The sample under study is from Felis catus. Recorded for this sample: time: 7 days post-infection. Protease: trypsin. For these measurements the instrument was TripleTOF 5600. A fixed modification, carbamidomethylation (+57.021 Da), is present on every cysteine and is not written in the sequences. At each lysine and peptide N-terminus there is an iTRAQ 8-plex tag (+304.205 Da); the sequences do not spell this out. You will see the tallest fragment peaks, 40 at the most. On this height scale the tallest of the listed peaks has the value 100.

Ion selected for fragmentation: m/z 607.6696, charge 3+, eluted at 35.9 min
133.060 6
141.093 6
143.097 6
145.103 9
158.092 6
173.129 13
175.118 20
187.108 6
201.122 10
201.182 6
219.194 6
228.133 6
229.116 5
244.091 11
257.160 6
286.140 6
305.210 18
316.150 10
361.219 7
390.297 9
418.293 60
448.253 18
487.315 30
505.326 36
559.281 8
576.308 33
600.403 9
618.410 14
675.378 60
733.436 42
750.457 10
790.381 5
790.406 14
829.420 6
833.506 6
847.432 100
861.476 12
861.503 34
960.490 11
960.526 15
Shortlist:
- ISLDQLGDVQSSVR, near certain
Mods: only the fixed ones | Elemental formula: C70[13C]7H133N22[15N]O27 | Calculated monoisotopic mass: 1819.9946 Da | Precursor error: -4.2 ppm | Share of listed intensity explained: 89% | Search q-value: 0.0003
Interpreted peaks:
133.060 6 ?
141.093 6 ?
143.097 6 ?
145.103 9 ?
158.092 6 y1-17
173.129 13 internal-SL-28
175.118 20 y1
187.108 6 internal-SV
201.122 10 internal-SL
201.182 6 ?
219.194 6 ?
228.133 6 internal-VQ
229.116 5 internal-LD
244.091 11 internal-DQ
257.160 6 y2-17
286.140 6 internal-LGD
305.210 18 tag ion
316.150 10 internal-SLD
361.219 7 y3
390.297 9 a1
418.293 60 b1
448.253 18 y4
487.315 30 b2-18
505.326 36 b2
559.281 8 y5-17
576.308 33 y5
600.403 9 b3-18
618.410 14 b3
675.378 60 y6
733.436 42 b4
750.457 10 ?
790.381 5 ?
790.406 14 y7
829.420 6 y8-18
833.506 6 a5
847.432 100 y8
861.476 12 ?
861.503 34 b5
960.490 11 ?
960.526 15 y9